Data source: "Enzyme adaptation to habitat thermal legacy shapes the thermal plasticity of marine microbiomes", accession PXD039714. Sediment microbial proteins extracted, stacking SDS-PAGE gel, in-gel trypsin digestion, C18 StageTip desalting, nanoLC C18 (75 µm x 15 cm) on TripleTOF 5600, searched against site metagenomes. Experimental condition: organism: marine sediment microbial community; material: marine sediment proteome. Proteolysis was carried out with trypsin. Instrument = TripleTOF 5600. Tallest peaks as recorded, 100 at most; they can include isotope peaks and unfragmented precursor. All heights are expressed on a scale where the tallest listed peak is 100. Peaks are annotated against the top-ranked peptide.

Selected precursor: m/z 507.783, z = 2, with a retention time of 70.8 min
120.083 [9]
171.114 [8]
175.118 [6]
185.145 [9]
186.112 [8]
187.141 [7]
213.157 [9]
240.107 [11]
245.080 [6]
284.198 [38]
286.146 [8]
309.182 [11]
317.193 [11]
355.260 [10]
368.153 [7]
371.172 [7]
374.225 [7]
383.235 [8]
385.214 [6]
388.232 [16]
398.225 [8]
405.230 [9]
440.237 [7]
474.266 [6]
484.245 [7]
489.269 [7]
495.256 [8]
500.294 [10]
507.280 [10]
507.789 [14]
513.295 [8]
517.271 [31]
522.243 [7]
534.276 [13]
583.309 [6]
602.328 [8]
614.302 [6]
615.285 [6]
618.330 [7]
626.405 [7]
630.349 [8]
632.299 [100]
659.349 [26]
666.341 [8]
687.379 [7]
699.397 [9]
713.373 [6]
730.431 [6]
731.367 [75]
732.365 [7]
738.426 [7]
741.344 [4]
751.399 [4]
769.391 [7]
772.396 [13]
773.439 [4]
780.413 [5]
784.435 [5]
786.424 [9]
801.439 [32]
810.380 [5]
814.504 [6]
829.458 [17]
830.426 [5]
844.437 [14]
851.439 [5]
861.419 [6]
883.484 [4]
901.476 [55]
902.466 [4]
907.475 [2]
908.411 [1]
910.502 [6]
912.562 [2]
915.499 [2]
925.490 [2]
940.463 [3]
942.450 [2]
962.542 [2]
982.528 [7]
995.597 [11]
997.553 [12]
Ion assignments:
171.11 b2
175.12 y1
284.20 b3
317.19 y3
388.23 y4
517.27 y5
615.29 y6-NH3
632.30 y6
731.37 y7
732.37 y7 M+1
751.40 b8-H2O
844.44 y8
901.48 y9
Top candidate: LGLVDEAAAR
Posterior probability: 99%
Molecular formula: C43H75N13O15
Intensity explained: 41%
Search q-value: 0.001
Neutral mass: 1013.551 Da
Order taken from the database: none